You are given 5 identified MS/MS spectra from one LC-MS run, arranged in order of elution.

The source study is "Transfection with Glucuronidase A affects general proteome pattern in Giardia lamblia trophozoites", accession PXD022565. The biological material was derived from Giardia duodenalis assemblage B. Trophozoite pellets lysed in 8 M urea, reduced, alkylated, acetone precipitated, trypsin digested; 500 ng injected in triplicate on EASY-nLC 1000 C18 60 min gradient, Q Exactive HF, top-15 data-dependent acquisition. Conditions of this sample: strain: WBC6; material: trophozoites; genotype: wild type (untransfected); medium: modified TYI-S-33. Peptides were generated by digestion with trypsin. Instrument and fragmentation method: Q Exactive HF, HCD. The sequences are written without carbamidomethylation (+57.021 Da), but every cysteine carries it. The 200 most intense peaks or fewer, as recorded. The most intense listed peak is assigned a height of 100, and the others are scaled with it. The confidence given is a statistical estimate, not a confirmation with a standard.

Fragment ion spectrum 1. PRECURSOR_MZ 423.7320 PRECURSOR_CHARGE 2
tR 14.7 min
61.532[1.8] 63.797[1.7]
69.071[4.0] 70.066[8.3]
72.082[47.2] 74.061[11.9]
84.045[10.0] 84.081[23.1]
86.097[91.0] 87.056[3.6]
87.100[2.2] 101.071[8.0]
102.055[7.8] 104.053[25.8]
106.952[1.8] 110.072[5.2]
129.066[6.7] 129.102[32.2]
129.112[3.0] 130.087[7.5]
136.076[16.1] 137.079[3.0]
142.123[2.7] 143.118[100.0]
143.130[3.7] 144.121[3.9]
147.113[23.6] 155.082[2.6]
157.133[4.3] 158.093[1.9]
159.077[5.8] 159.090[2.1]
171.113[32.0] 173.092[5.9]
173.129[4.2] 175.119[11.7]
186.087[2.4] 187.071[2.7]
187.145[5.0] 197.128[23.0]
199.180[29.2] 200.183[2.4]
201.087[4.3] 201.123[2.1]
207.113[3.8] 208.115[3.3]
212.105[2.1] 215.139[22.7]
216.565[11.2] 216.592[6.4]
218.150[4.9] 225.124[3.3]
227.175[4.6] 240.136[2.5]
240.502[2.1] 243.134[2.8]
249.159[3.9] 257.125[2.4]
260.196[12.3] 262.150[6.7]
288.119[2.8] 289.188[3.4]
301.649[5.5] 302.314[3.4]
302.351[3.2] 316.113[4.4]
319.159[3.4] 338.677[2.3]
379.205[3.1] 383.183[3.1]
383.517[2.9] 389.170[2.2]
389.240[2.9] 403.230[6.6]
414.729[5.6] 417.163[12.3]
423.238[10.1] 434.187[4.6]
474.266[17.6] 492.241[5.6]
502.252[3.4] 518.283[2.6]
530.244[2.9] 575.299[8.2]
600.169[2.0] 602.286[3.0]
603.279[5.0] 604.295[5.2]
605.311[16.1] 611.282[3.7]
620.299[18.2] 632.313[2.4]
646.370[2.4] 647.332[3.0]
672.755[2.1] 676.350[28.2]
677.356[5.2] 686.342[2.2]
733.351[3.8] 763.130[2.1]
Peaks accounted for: y1 +K (147.11); y2 +I (260.20); y3 +E (389.24); y4 +E (518.28); y5 +G (575.30); y6 +T (676.35); y6(2+) (338.68); b2 +AV (171.11); y1-H2O (129.10); y1-NH3 (130.09); y7-H2O(2+) (379.21); a2 (143.12); precursor-H2O(2+) (414.73); int. TG (159.08); int. VT-CO (173.13); int. GE (187.07); int. VT (201.12); int. TGE (288.12); int. GEE (316.11); int. TGEE (417.16); imm V (72.08); imm T (74.06); imm E-H2O (84.05); imm K-NH3 (84.08); imm L/I (86.10); imm E (102.06); imm L/I 13C (87.10); a2 13C (144.12); y6 13C (677.36)
First choice: AVTGEEIK, probability 0.99
Molecular formula: C36H63N9O14; Precursor mass error: -0.0 ppm; Share of listed intensity explained: 54%; Measured neutral mass: 845.449 Da
Another precursor seems to contribute: EIMANAAK (2+, m/z 424.22): y2 (218.15); b2 (243.13); y3 (289.19); y4 (403.23); y5 (474.27); y6 (605.31)

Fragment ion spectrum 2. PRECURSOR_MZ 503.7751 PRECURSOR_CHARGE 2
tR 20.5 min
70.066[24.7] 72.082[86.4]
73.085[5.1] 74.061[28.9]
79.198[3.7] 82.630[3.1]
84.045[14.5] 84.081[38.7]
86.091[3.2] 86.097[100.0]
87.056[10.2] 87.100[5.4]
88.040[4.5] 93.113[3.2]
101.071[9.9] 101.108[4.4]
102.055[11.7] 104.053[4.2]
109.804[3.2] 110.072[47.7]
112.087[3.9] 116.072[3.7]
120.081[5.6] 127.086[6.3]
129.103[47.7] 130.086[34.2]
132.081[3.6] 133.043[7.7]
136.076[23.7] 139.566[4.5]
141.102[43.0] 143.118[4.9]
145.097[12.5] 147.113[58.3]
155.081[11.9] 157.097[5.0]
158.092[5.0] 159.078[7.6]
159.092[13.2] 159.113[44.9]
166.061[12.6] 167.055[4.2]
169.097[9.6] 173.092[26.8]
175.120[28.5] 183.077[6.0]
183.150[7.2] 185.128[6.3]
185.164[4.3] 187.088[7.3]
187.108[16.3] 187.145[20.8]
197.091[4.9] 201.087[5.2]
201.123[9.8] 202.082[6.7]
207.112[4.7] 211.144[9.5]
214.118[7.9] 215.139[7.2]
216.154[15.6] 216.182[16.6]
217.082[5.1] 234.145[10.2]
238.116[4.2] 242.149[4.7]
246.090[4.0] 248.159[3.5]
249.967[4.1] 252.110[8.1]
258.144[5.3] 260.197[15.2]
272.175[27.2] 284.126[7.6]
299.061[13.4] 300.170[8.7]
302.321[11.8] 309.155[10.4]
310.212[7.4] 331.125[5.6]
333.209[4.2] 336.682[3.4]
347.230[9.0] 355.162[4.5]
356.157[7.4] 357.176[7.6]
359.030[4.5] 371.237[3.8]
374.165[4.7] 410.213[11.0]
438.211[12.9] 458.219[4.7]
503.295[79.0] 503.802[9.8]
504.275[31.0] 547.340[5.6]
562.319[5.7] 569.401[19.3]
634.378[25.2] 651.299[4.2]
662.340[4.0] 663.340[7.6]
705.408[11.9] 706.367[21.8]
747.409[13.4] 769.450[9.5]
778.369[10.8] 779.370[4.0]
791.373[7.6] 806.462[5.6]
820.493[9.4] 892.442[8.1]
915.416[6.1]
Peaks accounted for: y1 +K (147.11); y2 +I (260.20); y3 +S (347.23); y5 +SI (547.34); y6 +S (634.38); y7 +A (705.41); y8 +T (806.46); b2 +EA (201.09); y1-H2O (129.10); y1-NH3 (130.09); b2-H2O (183.08); b3-H2O (284.13); b4-H2O (355.16); a1 (102.06); a2 (173.09); imm T (74.06); imm E-H2O (84.05); imm K-NH3 (84.08); imm L/I (86.10); imm K (101.11); imm L/I 13C (87.10)
First choice: EATASSISIK, probability 0.99
Molecular formula: C42H75N11O17; Precursor mass error: +1.4 ppm; Share of listed intensity explained: 30%; Measured neutral mass: 1005.536 Da

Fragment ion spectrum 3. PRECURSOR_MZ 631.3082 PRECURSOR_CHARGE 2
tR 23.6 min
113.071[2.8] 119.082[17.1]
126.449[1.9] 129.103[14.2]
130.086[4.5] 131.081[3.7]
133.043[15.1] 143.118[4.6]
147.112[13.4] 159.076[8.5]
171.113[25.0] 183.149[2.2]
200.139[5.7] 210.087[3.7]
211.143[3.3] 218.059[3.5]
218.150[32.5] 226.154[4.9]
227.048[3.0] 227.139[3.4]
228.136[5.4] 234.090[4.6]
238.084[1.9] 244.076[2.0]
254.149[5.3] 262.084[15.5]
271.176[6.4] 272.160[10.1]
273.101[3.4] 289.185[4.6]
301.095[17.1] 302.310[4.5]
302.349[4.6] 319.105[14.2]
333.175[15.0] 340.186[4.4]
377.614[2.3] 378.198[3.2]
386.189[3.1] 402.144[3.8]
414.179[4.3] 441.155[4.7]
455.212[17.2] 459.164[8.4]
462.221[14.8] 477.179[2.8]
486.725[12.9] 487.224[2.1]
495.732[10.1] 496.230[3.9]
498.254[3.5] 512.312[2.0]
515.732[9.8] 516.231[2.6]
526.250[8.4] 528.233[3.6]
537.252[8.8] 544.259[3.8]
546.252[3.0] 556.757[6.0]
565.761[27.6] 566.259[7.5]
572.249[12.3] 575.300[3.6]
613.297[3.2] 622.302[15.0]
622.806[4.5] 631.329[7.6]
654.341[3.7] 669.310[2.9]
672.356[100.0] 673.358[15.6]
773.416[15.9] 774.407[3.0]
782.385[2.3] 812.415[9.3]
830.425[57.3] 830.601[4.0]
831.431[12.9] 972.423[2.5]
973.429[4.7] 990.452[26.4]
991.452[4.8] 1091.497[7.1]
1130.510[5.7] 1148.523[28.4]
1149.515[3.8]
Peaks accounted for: y1 +K (147.11); y2 +A (218.15); y3 +D (333.18); y4 +E (462.22); y5 +L (575.30); y6 +P (672.36); y8 +GT (830.43); y9 +C (990.45); y9(2+) (495.73); y10 +T (1091.50); y10(2+) (546.25); y11 +G (1148.52); b2 +IG (171.11); b3 +T (272.16); y1-H2O (129.10); y1-NH3 (130.09); y2-H2O (200.14); y6-H2O (654.34); y7-H2O(2+) (378.20); y8-H2O (812.42); y9-NH3 (973.43); y9-H2O(2+) (486.73); y10-H2O(2+) (537.25); y11-H2O (1130.51); y11-H2O(2+) (565.76); b3-H2O (254.15); b4-H2O (414.18); b6-H2O (572.25); b8-H2O (782.39); a2 (143.12); precursor-H2O(2+) (622.30); int. GT-CO (131.08); int. GT (159.08); int. PL-CO (183.15); int. PL (211.14); int. CG (218.06); int. TC-CO (234.09); int. TC-H2O (244.08); int. TC (262.08); int. GTC-H2O (301.10); int. GTC (319.11); int. PLE (340.19); int. PLED (455.21); int. PLEDA (526.25); imm C(cam) (133.04); y9-H2O(2+) 13C (487.22); y9(2+) 13C (496.23); y11-H2O(2+) 13C (566.26); precursor-H2O(2+) 13C (622.81); y6 13C (673.36); y8 13C (831.43); y9 13C (991.45)
First choice: IGTCGTPLEDAK, probability 0.99
Molecular formula: C52H88N14O20S; Precursor mass error: -0.1 ppm; Share of listed intensity explained: 80%; Protein: Uridine phosphorylase/ UPL-1 (QR46_0968, A0A132NY51); Residues: 110-121; Measured neutral mass: 1260.602 Da

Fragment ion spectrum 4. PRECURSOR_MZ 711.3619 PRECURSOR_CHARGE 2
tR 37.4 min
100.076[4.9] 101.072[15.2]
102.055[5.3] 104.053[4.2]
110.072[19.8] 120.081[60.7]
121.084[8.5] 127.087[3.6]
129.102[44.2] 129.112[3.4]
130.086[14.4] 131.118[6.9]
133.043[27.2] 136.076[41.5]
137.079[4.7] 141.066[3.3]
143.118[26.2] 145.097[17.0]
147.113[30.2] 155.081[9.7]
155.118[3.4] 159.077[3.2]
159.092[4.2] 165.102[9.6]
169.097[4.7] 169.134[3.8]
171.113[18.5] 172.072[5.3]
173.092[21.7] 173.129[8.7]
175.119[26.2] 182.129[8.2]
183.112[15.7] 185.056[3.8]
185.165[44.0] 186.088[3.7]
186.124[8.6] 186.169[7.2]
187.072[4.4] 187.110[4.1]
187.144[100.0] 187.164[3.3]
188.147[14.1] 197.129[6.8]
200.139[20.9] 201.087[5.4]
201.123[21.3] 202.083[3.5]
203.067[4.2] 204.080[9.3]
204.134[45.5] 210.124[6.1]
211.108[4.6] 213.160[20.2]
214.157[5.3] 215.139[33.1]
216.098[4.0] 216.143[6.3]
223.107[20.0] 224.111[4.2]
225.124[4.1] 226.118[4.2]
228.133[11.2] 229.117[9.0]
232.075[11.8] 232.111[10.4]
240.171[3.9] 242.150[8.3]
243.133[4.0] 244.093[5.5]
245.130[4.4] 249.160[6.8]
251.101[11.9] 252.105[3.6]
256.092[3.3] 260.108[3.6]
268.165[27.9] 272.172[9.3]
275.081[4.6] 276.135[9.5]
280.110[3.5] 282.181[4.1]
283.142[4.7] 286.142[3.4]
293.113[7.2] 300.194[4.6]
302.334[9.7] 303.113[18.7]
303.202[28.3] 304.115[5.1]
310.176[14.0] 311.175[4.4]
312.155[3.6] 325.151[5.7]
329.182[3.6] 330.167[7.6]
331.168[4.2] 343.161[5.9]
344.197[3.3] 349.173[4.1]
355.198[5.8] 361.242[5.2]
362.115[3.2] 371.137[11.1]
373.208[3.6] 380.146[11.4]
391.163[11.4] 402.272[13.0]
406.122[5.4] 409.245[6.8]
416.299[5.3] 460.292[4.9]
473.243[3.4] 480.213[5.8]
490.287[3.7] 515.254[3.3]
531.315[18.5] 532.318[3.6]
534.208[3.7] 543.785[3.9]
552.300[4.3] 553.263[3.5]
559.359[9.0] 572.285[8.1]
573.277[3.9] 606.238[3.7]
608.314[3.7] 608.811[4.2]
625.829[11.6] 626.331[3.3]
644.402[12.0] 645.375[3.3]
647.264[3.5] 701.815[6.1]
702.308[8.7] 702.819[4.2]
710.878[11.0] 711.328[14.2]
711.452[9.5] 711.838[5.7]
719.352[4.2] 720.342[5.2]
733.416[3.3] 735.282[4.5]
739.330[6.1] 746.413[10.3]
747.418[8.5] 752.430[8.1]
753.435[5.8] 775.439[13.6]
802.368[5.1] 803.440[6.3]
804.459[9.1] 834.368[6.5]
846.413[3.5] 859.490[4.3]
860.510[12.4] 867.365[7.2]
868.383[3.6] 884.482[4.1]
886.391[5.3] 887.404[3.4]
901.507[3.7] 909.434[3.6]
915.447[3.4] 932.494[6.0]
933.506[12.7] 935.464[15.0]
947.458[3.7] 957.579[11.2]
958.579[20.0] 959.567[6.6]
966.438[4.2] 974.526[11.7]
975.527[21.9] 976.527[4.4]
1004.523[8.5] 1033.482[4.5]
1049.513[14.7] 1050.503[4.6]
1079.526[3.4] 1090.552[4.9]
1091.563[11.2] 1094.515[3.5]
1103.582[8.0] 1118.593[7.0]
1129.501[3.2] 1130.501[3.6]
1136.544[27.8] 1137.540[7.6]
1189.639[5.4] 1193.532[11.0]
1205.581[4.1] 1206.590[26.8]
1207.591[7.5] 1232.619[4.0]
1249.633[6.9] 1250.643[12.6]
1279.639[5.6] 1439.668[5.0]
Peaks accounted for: y1 +K (147.11); y2 +G (204.13); y3 +V (303.20); y4 +V (402.27); y5 +E (531.32); y6 +I (644.40); y7 +M (775.44); y8 +C (935.46); y9 +N (1049.51); y10 +S (1136.54); y11 +L (1249.63); b2 +AT (173.09); b4 +LS (373.21); y1-H2O (129.10); y1-NH3 (130.09); y2-H2O (186.12); y2-NH3 (187.11); b2-H2O (155.08); b3-H2O (268.17); b4-H2O (355.20); a2 (145.10); int. SNC (362.12); int. NCM (406.12); int. MIEV (473.24); int. CMIE (534.21); imm E (102.06); imm M (104.05); imm C(cam) (133.04); y5 13C (532.32); y10 13C (1137.54)
First choice: ATLSNCMIEVVGK, probability 0.99
Molecular formula: C59H104N16O20S2; Precursor mass error: +2.7 ppm; Share of listed intensity explained: 23%; Measured neutral mass: 1420.709 Da

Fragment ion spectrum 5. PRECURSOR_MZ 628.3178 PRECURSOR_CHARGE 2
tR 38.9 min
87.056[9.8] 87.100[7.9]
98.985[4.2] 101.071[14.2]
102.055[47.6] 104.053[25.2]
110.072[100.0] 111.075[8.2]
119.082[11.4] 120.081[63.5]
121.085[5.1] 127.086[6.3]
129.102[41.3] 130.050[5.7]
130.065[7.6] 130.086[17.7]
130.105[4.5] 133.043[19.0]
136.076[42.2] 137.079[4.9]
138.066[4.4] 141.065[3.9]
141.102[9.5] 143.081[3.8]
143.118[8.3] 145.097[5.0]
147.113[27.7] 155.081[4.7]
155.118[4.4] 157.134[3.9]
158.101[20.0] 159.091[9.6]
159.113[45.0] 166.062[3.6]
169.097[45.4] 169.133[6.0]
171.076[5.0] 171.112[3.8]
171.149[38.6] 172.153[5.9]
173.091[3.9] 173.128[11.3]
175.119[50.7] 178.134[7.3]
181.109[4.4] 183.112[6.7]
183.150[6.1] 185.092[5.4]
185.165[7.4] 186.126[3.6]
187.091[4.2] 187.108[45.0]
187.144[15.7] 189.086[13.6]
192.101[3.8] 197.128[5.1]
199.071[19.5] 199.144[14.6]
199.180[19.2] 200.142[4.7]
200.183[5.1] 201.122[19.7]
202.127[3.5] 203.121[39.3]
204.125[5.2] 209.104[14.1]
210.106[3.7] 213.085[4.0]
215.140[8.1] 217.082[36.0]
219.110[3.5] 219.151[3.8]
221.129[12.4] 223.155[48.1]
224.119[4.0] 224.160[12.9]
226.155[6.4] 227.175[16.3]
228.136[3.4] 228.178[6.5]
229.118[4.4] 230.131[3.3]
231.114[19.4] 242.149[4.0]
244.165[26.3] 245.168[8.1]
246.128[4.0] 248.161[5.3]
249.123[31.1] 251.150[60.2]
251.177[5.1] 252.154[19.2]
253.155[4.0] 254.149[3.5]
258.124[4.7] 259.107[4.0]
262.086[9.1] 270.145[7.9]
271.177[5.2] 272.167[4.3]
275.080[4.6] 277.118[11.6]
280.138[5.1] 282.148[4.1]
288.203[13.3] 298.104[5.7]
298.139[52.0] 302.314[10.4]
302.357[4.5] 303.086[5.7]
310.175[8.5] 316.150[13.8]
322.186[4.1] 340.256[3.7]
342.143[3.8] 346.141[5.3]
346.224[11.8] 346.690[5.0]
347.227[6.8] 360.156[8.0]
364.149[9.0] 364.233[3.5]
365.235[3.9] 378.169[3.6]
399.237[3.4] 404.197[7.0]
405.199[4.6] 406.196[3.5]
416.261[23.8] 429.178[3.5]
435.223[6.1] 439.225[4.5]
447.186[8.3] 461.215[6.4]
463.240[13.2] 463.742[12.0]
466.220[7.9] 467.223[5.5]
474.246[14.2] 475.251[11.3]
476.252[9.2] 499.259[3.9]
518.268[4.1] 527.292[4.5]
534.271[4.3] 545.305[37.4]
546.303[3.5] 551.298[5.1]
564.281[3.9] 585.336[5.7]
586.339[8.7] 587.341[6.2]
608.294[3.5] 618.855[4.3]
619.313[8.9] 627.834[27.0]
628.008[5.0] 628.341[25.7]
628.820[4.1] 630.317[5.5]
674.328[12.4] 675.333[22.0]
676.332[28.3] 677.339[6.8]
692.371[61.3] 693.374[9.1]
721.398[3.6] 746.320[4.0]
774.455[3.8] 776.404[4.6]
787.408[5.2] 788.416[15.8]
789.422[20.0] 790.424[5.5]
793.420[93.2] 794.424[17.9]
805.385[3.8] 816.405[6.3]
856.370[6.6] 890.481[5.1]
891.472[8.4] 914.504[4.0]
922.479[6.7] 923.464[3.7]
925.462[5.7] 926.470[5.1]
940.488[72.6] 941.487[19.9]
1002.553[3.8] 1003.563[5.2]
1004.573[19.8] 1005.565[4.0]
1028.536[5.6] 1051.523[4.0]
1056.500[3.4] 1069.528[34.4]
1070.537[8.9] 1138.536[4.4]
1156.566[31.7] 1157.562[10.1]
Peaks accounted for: y1 +R (175.12); y2 +L (288.20); y3 +Q (416.26); y4 +E (545.31); y5 +F (692.37); y5(2+) (346.69); y6 +T (793.42); y7 +F (940.49); y8 +E (1069.53); y9 +S (1156.57); b2 +VS (187.11); b3 +E (316.15); y2-NH3 (271.18); y3-NH3 (399.24); y4-H2O (527.29); y7-H2O (922.48); y7-NH3 (923.46); y8-H2O (1051.52); b2-H2O (169.10); b3-H2O (298.14); a2 (159.11); precursor-H2O(2+) (619.31); int. SEF-H2O (346.14); int. EFT-H2O (360.16); int. SEF (364.15); int. EFT (378.17); imm Q (101.07); imm E (102.06); imm F (120.08); imm F 13C (121.09); y4 13C (546.30); y5 13C (693.37); y6 13C (794.42); y7 13C (941.49); y8 13C (1070.54); y9 13C (1157.56)
First choice: VSEFTFEQLR, probability 0.99
Molecular formula: C57H86N14O18; Precursor mass error: -2.7 ppm; Share of listed intensity explained: 35%; Measured neutral mass: 1254.621 Da